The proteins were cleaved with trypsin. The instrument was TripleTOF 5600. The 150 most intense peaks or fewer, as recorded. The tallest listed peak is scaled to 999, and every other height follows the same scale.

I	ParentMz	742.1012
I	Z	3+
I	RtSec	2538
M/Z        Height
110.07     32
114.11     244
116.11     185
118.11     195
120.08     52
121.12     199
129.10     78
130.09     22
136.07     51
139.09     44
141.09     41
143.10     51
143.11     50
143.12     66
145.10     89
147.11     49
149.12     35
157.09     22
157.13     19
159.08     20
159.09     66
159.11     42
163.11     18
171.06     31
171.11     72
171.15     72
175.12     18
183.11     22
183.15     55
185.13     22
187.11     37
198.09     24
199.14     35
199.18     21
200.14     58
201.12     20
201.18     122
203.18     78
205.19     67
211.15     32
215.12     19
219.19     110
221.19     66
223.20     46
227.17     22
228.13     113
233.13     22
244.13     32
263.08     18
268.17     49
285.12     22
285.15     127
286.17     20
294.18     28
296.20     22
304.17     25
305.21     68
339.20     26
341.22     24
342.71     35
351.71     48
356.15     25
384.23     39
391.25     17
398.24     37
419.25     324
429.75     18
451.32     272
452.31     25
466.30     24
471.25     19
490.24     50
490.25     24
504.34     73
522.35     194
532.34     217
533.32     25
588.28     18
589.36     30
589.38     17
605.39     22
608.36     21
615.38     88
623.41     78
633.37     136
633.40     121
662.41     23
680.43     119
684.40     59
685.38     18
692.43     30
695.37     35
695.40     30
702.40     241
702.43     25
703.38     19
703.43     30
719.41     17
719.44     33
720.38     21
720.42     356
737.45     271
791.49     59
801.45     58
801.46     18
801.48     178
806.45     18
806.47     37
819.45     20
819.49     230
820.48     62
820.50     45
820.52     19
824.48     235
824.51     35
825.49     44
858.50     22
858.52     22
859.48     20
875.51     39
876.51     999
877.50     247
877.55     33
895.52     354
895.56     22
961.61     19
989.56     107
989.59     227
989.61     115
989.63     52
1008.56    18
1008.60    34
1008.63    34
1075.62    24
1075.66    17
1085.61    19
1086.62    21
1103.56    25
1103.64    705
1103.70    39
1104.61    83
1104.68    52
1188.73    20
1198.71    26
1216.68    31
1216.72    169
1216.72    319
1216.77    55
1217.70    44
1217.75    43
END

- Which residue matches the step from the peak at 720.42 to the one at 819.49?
  The spacing comes out at 99.07. That corresponds to valine (V), residue mass 99.07.

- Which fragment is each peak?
  b6 at 876.51, b8 at 1103.64, b4 at 720.42, y7 at 895.52, b1 at 419.25, y1 at 451.32, y5 at 737.45, y7-H2O at 877.50, tag reporter at 114.11, b4-H2O at 702.40, y6 at 824.48, b5 at 819.49, b7 at 989.59, b2 at 532.34, tag reporter at 121.12, tag reporter at 118.11, y2 at 522.35, tag reporter at 116.11, b5-H2O at 801.48, b9 at 1216.72, internal GLN at 285.15, b3 at 633.40, y4 at 680.43, internal LN at 228.13, b3-H2O at 615.38, y3 at 623.41, a2 at 504.34, internal GL at 171.11, internal GL-CO at 143.12, a5 at 791.49, internal LN-CO at 200.14, y10-H2O at 1217.70, internal SV-CO at 159.11, internal VGLN at 384.23, internal SV at 187.11, internal GLNL at 398.24, y6-H2O at 806.47, y8 at 1008.60, y5-H2O at 719.44, internal SVG at 244.13, y12++ at 703.43, b9-H2O at 1198.71, internal LNL at 341.22, y4-H2O at 662.41, b6-H2O at 858.50, internal IA at 185.13, internal LI at 227.17, a3 at 605.39, internal LI-CO at 199.18, b8-NH3 at 1086.62, a9 at 1188.73, internal AS at 159.08, b6-NH3 at 859.48, internal IA-CO at 157.13, b8-H2O at 1085.61, a1 at 391.25

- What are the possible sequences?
  [iTRAQ8plex]-NLTSVGLNLIASGGTAK[iTRAQ8plex] [fairly confident, 90%]

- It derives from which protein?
  Bifunctional purine biosynthesis protein ATIC (ATIC, A0ABI7ZRX7), residues 23 to 39.

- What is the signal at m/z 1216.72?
  Identity of m/z 1216.72: b9 - the first 9 residues (NLTSVGLNL), charge 1+.

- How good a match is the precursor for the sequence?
  Against the calculated m/z of 742.1089, the error is -10.3 ppm.

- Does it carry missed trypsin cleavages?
  Zero.